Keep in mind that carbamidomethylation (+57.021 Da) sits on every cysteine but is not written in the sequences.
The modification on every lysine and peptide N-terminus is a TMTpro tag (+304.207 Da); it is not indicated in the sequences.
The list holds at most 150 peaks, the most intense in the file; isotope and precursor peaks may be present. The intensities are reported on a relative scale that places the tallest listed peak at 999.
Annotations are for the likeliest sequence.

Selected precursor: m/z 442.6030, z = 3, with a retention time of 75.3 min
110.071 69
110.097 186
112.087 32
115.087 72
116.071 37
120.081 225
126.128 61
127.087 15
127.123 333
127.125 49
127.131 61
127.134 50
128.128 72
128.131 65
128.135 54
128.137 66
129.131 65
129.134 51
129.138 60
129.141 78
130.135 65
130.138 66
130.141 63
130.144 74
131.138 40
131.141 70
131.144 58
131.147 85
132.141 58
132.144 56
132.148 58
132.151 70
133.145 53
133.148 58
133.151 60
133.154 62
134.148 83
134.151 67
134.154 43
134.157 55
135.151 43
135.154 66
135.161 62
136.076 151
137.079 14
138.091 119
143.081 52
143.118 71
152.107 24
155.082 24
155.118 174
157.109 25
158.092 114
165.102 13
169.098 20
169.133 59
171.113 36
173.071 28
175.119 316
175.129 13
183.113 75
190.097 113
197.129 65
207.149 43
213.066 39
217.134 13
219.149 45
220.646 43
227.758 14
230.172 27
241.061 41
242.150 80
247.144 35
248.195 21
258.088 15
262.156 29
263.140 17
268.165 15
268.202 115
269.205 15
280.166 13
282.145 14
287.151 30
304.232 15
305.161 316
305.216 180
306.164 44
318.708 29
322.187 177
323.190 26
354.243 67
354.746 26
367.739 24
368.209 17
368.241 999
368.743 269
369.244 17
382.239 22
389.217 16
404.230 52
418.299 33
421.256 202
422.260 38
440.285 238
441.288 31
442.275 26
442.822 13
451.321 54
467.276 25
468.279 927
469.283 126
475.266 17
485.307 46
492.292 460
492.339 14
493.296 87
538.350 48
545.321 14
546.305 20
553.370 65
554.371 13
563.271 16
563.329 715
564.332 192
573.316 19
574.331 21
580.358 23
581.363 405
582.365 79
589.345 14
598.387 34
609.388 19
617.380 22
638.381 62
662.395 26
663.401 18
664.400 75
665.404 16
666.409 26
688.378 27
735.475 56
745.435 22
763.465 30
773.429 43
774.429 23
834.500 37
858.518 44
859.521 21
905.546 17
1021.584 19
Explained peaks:
- y1, 175.119
- y2, 322.187
- y3, 421.256
- y4, 492.292
- y5, 563.329
- y6, 662.395
- y7, 745.435
- y8, 858.518
- b1, 468.279
- b2, 581.363
- b3, 664.400
- b4, 763.465
- b5, 834.500
- b6, 905.546
- y1-H2O, 157.109
- y1-NH3, 158.092
- y2-NH3, 305.161
- y3-NH3, 404.230
- y4-NH3, 475.266
- y5-NH3, 546.305
- a1, 440.285
- a2, 553.370
- a4, 735.475
- p^2, 663.401
- internal AA-CO, 115.087
- internal AA, 143.081
- internal VA-CO, 143.118
- internal T[Dehydrated]V-CO, 155.118
- internal T[Dehydrated]V-H2O, 165.102
- internal LT[Dehydrated]-CO, 169.133
- internal VA, 171.113
- internal T[Dehydrated]V, 183.113
- internal LT[Dehydrated], 197.129
- internal VF-CO, 219.149
- internal VAA, 242.150
- internal VF, 247.144
- internal AAVF, 389.217
- immonium R-NH3, 112.087
- immonium F, 120.081
- immonium Y, 136.076
- whole tag, 305.216
- tag reporter, 126.128
- tag reporter, 127.123
- tag reporter, 127.125
- tag reporter, 127.131
- tag reporter, 127.134
- tag reporter, 128.128
- tag reporter, 128.131
- tag reporter, 128.135
- tag reporter, 128.137
- tag reporter, 129.131
- tag reporter, 129.134
- tag reporter, 129.138
- tag reporter, 129.141
- tag reporter, 130.135
- tag reporter, 130.138
- tag reporter, 130.141
- tag reporter, 130.144
- tag reporter, 131.138
- tag reporter, 131.141
- tag reporter, 131.144
- tag reporter, 131.147
- tag reporter, 132.141
- tag reporter, 132.144
- tag reporter, 132.148
- tag reporter, 132.151
- tag reporter, 133.145
- tag reporter, 133.148
- tag reporter, 133.151
- tag reporter, 133.154
- tag reporter, 134.148
- tag reporter, 134.151
- tag reporter, 134.154
- tag reporter, 134.157
- tag reporter, 135.151
- tag reporter, 135.154
- tag reporter, 135.161
- immonium Y 13C, 137.079
- y2-NH3 13C, 306.164
- y2 13C, 323.190
- y3 13C, 422.260
- a1 13C, 441.288
- b1 13C, 469.283
- y4 13C, 493.296
- a2 13C, 554.371
- y5 13C, 564.332
- b2 13C, 582.365
- b3 13C, 665.404
- y8 13C, 859.521
Ranked matches:
1. YLT[Dehydrated]VAAVFR (confidence 0.90)
Modified residues: dehydration on T3
Formula: C58[13C]7H101N13[15N]2O14
Monoisotopic mass: 1324.7828 Da
Error: +3.3 ppm
Matched intensity: 73%
Observed mass: 1324.787 Da
Order taken from the database: none

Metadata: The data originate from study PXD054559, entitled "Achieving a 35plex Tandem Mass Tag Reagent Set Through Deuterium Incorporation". Biological source: Homo sapiens. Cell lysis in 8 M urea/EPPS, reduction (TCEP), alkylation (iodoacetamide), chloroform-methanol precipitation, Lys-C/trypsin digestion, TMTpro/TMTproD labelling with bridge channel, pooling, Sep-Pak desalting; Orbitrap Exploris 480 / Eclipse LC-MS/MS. Recorded for this sample: material: cells. The proteins underwent trypsin digestion. The method of fragmentation was HCD.